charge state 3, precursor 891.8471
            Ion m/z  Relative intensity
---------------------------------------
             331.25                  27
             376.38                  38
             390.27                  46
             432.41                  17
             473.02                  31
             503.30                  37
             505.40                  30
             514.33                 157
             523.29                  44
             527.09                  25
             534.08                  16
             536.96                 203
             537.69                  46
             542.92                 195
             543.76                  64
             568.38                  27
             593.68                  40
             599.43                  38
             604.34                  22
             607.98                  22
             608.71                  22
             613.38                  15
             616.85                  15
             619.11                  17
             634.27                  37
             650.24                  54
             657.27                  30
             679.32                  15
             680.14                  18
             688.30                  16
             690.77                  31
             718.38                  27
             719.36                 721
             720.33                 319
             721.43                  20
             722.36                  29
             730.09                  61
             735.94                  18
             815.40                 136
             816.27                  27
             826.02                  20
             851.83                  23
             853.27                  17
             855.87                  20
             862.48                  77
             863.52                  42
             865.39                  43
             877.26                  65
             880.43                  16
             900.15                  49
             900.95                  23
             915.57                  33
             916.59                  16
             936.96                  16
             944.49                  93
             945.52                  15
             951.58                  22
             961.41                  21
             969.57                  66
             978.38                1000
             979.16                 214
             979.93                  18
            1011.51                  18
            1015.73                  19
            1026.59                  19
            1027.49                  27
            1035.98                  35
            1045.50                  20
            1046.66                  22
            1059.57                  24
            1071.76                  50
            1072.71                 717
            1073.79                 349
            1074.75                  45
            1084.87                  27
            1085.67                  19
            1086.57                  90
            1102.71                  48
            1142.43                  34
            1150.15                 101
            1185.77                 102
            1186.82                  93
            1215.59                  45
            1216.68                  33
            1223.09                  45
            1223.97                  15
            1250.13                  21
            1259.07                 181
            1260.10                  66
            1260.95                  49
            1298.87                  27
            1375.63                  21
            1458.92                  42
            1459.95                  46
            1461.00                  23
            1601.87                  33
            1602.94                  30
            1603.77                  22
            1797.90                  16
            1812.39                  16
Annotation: 376.38 y1+ +K[TMT6plex] | 505.40 y2+ +E | 862.48 y3+ +K[TMT6plex] | 1072.71 y5+ +PL | 536.96 y5++ | 1185.77 y6+ +L | 1298.87 y7+ +L | 1458.92 y8+ +C[Carbamidomethyl] | 730.09 y8++ | 815.40 y10++ +GL | 978.38 y13++ +PQT | 1086.57 y15++ +TD | 390.27 b1+ +[TMT6plex]-C[Carbamidomethyl] | 503.30 b2+ +I | 604.34 b3+ +T | 719.36 b4+ +D | 944.49 b6+ +PQ | 1045.50 b7+ +T | 1215.59 b9+ +GL | 1375.63 b10+ +C[Carbamidomethyl] | 1601.87 b12+ +LL | 1027.49 b7-H2O+ | 514.33 b7-H2O++ | 542.92 b8-H2O++ | 599.43 b9-H2O++ | 720.33 b4+ M+1 | 863.52 y3+ M+1 | 945.52 b6+ M+1 | 1073.79 y5+ M+1 | 1186.82 y6+ M+1 | 1216.68 b9+ M+1 | 1459.95 y8+ M+1 | 1602.94 b12+ M+1
What it could be:
1. [TMT6plex]-C[Carbamidomethyl]ITDPQTGLC[Carbamidomethyl]LLPLK[TMT6plex]EK[TMT6plex] [secure, 99%]
Molecular formula: C110[13C]12H208N25[15N]3O33S2
Monoisotopic mass: 2672.5214 Da
Mass error: -0.7 ppm
Bonds covered: 13 of 16
From protein: Plectin (PLEC, Q15149)
Residues: 4245-4261
Taxon: Homo sapiens
Precursor neutral mass: 2672.519 Da
Order not shown by the fragments: P5-Q6, G8-L9, P13-L14

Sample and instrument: Sample source (organism): Homo sapiens. The sample: fraction: 2. The digest was prepared with trypsin. Acquisition: CID on Orbitrap Fusion Lumos. MS2 resolution: low (0.5 m/z tolerance).